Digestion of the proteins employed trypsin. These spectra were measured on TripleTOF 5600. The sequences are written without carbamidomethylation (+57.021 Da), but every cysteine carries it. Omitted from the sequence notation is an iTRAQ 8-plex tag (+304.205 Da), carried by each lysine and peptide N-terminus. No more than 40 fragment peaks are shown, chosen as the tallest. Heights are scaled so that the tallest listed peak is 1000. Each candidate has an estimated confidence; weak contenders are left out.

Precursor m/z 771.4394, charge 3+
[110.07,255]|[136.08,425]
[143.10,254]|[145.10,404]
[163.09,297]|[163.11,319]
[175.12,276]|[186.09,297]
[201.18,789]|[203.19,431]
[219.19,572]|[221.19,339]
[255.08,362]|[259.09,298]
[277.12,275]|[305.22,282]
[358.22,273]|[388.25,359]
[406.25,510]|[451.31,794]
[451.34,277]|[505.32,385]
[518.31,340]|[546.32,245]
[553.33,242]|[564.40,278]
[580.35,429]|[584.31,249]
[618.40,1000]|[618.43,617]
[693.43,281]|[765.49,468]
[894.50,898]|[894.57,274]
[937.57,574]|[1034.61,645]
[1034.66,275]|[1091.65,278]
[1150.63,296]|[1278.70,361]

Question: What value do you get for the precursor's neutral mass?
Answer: 2311.296 Da. Working: subtract the proton mass 1.00728 from the m/z, then multiply by 3.

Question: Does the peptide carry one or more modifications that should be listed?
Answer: None to report.

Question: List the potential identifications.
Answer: TVLFEAGQAGPPFLEK
How sure: 0.99
Alternative assignments: none close

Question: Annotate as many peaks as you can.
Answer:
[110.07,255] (none)|[136.08,425] (none)
[143.10,254] (none)|[145.10,404] (none)
[163.09,297] (none)|[163.11,319] (none)
[175.12,276] (none)|[186.09,297] (none)
[201.18,789] (none)|[203.19,431] (none)
[219.19,572] (none)|[221.19,339] (none)
[255.08,362] (none)|[259.09,298] (none)
[277.12,275] (none)|[305.22,282] (none)
[358.22,273] (none)|[388.25,359] (none)
[406.25,510] (b1)|[451.31,794] (y1)
[451.34,277] (none)|[505.32,385] (b2)
[518.31,340] (none)|[546.32,245] (y7²⁺)
[553.33,242] (none)|[564.40,278] (none)
[580.35,429] (y2)|[584.31,249] (none)
[618.40,1000] (b3)|[618.43,617] (none)
[693.43,281] (y3)|[765.49,468] (b4)
[894.50,898] (b5)|[894.57,274] (none)
[937.57,574] (y5)|[1034.61,645] (y6)
[1034.66,275] (none)|[1091.65,278] (y7)
[1150.63,296] (b8)|[1278.70,361] (b10)

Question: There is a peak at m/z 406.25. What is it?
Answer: The ion b1 accounts for m/z 406.25: the first residue (T), charge 1+.

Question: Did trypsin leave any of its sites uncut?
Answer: No site was missed.